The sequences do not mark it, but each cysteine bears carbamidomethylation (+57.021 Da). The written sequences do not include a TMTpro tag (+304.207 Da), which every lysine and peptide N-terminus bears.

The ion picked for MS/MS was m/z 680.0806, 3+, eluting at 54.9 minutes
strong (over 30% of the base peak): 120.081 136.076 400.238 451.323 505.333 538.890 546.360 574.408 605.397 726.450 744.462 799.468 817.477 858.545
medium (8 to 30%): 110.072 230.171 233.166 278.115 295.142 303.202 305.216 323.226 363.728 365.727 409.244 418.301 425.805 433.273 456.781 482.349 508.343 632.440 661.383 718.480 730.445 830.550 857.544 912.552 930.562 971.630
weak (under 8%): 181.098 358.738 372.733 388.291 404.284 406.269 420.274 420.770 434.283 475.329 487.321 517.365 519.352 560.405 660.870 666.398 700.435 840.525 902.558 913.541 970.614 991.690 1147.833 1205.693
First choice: LSPQSIYNLLPGK, high
Mods: only the fixed ones
Precursor mass error: +3.9 ppm
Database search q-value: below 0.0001
Protein match: Pregnancy zone protein (Pzp, Q61838)
Protein positions: 612-624
Species: Mus musculus
Residues the ladder does not order: P3-Q4, Y7-L9
Peak annotations: y1 451.323, y2 508.343, y3 605.397, y3^2 303.202, y4 718.480, b1 418.301, b2 505.333, b4 730.445, b5 817.477, b6 930.562, b2-18 487.321, b5-18 799.468, b6-18 912.552, b6-17 913.541, Imm-Y 136.076, intact tag 305.216

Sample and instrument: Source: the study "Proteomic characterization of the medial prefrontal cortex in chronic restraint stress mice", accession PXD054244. The biological material was derived from Mus musculus. Recorded for this sample: material: medial prefrontal cortex. Proteins were digested with trypsin. Spectra were acquired on Orbitrap Fusion Lumos.